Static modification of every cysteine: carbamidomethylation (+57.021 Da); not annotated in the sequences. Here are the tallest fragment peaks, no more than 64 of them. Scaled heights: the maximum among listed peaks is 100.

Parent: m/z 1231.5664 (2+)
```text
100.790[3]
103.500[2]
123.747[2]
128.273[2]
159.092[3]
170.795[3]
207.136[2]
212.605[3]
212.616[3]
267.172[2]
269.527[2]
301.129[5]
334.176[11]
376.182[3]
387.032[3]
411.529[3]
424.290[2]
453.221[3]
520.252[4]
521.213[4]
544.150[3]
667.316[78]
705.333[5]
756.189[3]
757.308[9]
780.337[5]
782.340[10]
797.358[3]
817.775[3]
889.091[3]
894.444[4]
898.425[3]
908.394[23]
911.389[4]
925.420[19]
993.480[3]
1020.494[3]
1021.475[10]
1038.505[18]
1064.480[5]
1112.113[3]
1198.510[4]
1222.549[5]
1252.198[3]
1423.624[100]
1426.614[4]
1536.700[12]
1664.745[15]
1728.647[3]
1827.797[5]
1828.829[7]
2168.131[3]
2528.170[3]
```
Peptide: GYIWNYGAIPQTWEDPGHNDK isolated at M+1
ID confidence: very likely
Also possible: -
Modifications: none; Molecular formula: C113H153N29O34; Calculated monoisotopic mass: 2460.1135 Da; Organism: Homo sapiens; Measured neutral mass: 2461.118 Da (M+1 peak); Order not shown by the fragments: G1-I3, N5-Y6, G7-A8, P10-Q11, T12-W13, P16-H18, N19-K21
Identified fragments: 159.092 -> imm W, 301.129 -> internal-WN, 334.176 -> b3+, 376.182 -> y3+, 520.252 -> b4+, 521.213 -> internal-WNYG, 667.316 -> y6+, 780.337 -> b6-NH3+, 782.340 -> y7+, 797.358 -> b6+, 908.394 -> b8-NH3+, 911.389 -> y8+, 925.420 -> b8+, 1020.494 -> b9-H2O+, 1021.475 -> b9-NH3+, 1038.505 -> b9+, 1064.480 -> y18++, 1198.510 -> y10+, 1222.549 -> precursor-NH3++, 1423.624 -> y12+, 1536.700 -> y13+, 1664.745 -> y15+

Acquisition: The sample derives from Homo sapiens. Sample conditions: material: cells; strain: 143B.TK- and its rho0 derivative (mixed); method: SILAC labelling, Q Exactive; silac mix: rho0 cells versus parental 143B.TK- cells. The protease here was trypsin. Fragmentation method: HCD.